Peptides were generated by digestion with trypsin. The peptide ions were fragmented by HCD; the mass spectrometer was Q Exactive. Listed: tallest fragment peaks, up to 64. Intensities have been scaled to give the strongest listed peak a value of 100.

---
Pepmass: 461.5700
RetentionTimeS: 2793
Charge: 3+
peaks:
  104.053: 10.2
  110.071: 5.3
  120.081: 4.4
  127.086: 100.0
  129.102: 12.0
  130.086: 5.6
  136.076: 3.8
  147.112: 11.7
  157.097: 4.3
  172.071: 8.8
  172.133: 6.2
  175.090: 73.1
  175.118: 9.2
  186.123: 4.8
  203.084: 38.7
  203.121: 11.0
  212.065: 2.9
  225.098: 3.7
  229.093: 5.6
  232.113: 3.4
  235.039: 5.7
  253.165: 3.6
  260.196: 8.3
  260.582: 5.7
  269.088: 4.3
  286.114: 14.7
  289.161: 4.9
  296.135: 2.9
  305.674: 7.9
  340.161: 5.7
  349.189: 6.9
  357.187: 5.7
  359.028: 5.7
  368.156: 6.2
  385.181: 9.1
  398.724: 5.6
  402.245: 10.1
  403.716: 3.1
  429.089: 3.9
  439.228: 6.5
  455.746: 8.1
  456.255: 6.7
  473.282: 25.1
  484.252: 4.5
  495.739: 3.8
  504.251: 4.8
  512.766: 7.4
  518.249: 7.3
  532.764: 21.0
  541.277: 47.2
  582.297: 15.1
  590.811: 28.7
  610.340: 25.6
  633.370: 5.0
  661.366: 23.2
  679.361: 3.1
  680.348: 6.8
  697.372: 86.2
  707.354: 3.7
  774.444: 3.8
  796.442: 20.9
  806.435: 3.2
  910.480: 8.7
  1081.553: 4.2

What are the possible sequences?
AMVGNNVSHALNR
Confidence: high, 99%
Close rivals: none found

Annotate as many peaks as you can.
y6 at 697.372 | a2 at 175.090 | y10^2+ at 541.277 | b2 at 203.084 | y11^2+ at 590.811 | y5 at 610.340 | y4 at 473.282 | y10-NH3^2+ at 532.764 | y7 at 796.442 | y11-NH3^2+ at 582.297 | int. GNN at 286.114 | int. VG-CO at 129.102 | Imm-M at 104.053 | y3 at 402.245 | y1 at 175.118 | int. VGNN at 385.181 | int. GN at 172.071 | y8 at 910.480 | y8^2+ at 455.746 | y5^2+ at 305.674 | y9^2+ at 512.766 | y6^2+ at 349.189 | y6-NH3 at 680.348 | y4-NH3 at 456.255 | int. NN at 229.093 | y7^2+ at 398.724 | Imm-H at 110.071 | y2 at 289.161 | y9-NH3^2+ at 504.251 | int. VG at 157.097 | y10 at 1081.553 | int. SH at 225.098 | y6-H2O at 679.361 | int. SHA at 296.135

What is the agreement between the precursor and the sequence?
The calculated m/z is 461.5701, so the error is -0.2 ppm.

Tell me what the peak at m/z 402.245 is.
For m/z 402.245, the assignment is y3: the last 3 residues (LNR), charge 1+.